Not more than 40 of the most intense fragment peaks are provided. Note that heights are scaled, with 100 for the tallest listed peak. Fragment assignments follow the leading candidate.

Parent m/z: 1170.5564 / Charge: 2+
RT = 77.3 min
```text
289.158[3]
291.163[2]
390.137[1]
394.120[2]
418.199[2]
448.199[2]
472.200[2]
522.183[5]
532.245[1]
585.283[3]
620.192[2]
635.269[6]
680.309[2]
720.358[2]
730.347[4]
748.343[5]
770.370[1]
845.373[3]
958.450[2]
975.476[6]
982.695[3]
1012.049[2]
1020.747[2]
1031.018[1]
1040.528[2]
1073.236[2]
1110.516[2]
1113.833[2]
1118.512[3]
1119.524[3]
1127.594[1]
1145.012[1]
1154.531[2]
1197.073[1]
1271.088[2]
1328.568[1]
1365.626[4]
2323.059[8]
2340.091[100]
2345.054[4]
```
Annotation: y2 +NR 289.16; y3 +E 418.20; y4 +N 532.25; y11 1365.63; b3 +YDD 394.12; b4 +Q 522.18; b5 +I 635.27; b6 +L 748.34; b8 +NL 975.48; b6-H2O 730.35; b7-NH3 845.37; b8-NH3 958.45; a6 720.36; precursor 2340.09; int(DDQI) 472.20
Match: YDDQILNLGPFEQQFNENR (90%)
Modifications: none | Molecular formula: C103H150N28O35 | Matched intensity: 73% | Cleavages seen: 8 of 18 | From protein: Carbohydrate family 9 binding domain-like (SAMN05444388_101140, A0A1M5FWE4) | Observed mass: 2339.098 Da

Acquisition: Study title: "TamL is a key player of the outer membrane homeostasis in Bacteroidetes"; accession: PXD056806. The sample derives from Flavobacterium johnsoniae. Outer membrane or OMV proteins digested by FASP with trypsin; nanoLC (C18 Aurora 25 cm, 60 min gradient) on timsTOF Pro with DDA-PASEF. Recorded for this sample: medium: CYE medium. Digestion enzyme: trypsin. Instrument used: timsTOF Pro.